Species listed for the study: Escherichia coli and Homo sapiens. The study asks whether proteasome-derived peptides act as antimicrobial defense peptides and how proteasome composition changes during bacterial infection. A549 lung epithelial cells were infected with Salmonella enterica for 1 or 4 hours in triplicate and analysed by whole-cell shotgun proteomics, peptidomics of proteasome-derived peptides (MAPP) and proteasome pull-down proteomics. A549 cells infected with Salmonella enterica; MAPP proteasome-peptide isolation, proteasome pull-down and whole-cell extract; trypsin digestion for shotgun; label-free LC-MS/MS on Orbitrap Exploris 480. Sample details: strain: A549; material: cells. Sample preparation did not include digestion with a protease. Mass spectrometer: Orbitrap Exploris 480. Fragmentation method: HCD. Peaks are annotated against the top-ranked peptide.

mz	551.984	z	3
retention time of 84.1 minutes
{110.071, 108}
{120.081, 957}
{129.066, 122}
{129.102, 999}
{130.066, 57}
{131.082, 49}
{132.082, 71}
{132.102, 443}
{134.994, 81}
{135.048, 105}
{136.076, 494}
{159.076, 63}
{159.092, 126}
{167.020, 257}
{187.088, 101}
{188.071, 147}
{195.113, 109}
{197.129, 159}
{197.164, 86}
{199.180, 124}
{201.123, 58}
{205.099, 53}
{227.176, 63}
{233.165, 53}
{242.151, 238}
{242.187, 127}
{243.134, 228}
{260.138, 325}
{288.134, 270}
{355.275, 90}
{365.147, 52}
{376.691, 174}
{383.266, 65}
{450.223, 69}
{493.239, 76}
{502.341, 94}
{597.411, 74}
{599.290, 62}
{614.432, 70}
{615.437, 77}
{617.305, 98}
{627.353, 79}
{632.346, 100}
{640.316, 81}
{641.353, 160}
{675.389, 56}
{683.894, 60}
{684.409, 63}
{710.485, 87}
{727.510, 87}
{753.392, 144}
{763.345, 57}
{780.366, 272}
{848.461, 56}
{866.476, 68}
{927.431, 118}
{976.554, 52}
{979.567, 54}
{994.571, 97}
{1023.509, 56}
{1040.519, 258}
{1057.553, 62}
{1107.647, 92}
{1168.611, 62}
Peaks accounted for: 120.081: imm. F, 132.102: y1, 136.076: imm. Y, 159.092: imm. W, 199.180: internal II-CO, 227.176: internal II, 242.151: y2-H2O, 242.187: internal LK, 243.134: y2-NH3, 260.138: a2, 288.134: b2, 365.147: internal SNY, 493.239: internal KSNY, 502.341: internal FLKI, 599.290: b5-H2O, 614.432: y5, 617.305: b5, 632.346: b10-H2O 2+, 641.353: b10 2+, 675.389: y11-NH3 2+, 710.485: y6-NH3, 727.510: y6, 763.345: b6-NH3, 780.366: b6, 927.431: b7, 1040.519: b8, 1168.611: b9
Putative peptide: TWKSNYFLKIIQL
Probability: 99%
Modified residues: none; Cleavages seen: 8 of 12; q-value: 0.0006; Order not shown by the fragments: T1-W2, K3-N5, I11-Q12